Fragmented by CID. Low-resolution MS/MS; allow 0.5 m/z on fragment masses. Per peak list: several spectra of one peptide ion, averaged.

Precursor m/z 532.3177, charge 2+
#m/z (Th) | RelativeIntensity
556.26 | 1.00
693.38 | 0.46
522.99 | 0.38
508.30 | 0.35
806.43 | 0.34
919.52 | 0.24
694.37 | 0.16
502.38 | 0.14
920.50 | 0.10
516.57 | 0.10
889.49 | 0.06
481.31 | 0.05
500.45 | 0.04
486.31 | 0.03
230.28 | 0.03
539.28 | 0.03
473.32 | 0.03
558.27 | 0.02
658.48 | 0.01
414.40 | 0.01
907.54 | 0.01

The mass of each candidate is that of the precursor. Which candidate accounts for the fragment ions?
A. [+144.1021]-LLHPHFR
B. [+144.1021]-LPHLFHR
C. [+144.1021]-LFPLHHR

The answer is [+144.1021]-LLHPHFR, option A. Matches (b and y ions) = 5 for A, 2 for B and 3 for C.

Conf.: very strong
Peak assignments: a1+ (230.28) | b3+ (508.30) | prec-H2O++ (522.99) | y4-NH3+ (539.28) | y4+ (556.26) | y5+ (693.38) | y5+ isotope (694.37) | y6+ (806.43) | b6+ (889.49)